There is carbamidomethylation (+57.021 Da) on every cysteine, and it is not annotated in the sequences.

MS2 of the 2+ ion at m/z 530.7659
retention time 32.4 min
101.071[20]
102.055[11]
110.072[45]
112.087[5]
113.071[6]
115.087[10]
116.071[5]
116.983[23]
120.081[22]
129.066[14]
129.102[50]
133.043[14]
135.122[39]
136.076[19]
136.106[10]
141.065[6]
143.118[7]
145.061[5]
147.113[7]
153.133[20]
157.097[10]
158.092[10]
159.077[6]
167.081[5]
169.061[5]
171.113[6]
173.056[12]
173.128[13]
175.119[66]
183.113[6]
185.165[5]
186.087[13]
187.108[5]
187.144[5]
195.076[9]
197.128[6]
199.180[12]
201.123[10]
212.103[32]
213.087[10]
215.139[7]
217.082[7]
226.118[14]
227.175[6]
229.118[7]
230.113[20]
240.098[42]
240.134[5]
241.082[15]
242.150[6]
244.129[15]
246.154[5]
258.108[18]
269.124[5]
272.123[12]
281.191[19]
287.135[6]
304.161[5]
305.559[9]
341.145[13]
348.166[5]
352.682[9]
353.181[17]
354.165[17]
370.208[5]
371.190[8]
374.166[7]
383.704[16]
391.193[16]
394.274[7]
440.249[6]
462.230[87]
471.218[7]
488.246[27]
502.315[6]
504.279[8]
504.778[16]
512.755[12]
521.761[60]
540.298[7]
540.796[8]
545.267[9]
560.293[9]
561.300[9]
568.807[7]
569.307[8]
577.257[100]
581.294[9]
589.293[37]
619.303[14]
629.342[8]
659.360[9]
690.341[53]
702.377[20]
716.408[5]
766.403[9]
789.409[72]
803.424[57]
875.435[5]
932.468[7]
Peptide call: QELLDASER 0.99
Mass error: -2.3 ppm; Bonds covered: 8 of 8; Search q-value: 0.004; Peptide ends: one end was not made by the enzyme
Assigned peaks:
- 101.071: a1
- 102.055: immonium E
- 112.087: immonium R-NH3
- 158.092: y1-NH3
- 175.119: y1
- 230.113: a2
- 240.098: b2-H2O
- 241.082: b2-NH3
- 258.108: b2
- 287.135: y2-NH3
- 304.161: y2
- 353.181: b3-H2O
- 354.165: b3-NH3
- 371.190: b3
- 374.166: y3-NH3
- 391.193: y3
- 462.230: y4
- 521.761: precursor-H2O 2+
- 577.257: y5
- 581.294: b5-H2O
- 690.341: y6
- 803.424: y7
- 932.468: y8

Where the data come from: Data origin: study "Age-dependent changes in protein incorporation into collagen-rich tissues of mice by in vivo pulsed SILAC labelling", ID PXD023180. The sample was taken from Mus musculus. The sample: treatment: pulsed SILAC heavy lysine diet. The proteins were cleaved with trypsin. The peptide ions were fragmented by HCD.